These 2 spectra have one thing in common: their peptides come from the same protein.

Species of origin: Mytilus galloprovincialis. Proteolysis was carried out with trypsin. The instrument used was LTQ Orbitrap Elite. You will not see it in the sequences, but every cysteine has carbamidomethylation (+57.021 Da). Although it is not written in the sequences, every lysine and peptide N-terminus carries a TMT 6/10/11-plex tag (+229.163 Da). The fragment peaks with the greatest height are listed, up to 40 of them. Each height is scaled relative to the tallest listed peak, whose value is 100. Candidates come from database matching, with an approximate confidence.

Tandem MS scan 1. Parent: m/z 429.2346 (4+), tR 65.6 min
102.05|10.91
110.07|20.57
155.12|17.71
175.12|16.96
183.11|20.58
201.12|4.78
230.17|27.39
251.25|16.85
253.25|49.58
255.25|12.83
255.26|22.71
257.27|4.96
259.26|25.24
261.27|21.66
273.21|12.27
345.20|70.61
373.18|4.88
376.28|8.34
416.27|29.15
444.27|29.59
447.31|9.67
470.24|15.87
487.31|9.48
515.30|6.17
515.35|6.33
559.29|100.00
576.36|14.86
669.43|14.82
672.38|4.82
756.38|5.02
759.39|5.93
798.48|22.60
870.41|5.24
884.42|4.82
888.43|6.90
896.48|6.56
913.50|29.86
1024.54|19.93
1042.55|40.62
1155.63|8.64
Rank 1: DVDLEDEHKR
Estimated probability: 0.99
Other candidates: none
Ion assignments: b3 (559.29) | b1 (345.20) | y6 (1042.55) | y5 (913.50) | b2 (444.27) | a2 (416.27) | cleaved tag (230.17) | y4 (798.48) | imm(H) (110.07) | y6-H2O (1024.54) | y1 (175.12) | y3 (669.43) | imm(E) (102.05) | y7 (1155.63) | y5-NH3 (896.48) | y2-NH3 (515.35) | b4 (672.38)

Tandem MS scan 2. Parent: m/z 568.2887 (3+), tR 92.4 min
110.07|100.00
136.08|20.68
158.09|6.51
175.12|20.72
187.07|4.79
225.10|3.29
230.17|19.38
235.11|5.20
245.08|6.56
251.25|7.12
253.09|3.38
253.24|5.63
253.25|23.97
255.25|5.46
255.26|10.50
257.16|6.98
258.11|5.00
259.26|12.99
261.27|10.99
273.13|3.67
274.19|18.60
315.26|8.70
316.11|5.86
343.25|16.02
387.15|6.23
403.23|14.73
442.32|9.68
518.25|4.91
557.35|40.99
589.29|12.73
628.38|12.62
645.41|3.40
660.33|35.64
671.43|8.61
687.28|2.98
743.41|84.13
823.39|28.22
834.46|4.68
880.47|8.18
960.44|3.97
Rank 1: LVDADHYAADEVR
Estimated probability: 0.99
Other candidates: none
Ion assignments: imm(H) (110.07) | b5 (743.41) | b3 (557.35) | y6 (660.33) | y7 (823.39) | y1 (175.12) | imm(Y) (136.08) | cleaved tag (230.17) | y2 (274.19) | b1 (343.25) | y3 (403.23) | y5 (589.29) | b4 (628.38) | b2 (442.32) | a1 (315.26) | b6 (880.47) | y2-NH3 (257.16) | internal DE (245.08) | y1-NH3 (158.09) | internal AADE (387.15) | internal ADE (316.11) | internal YA (235.11) | internal AAD (258.11) | y4 (518.25) | internal DA (187.07) | y8 (960.44) | internal DH (253.09) | internal DH-CO (225.10)

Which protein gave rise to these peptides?
Spectrin alpha (MGAL_10B045158, A0A8B6D810).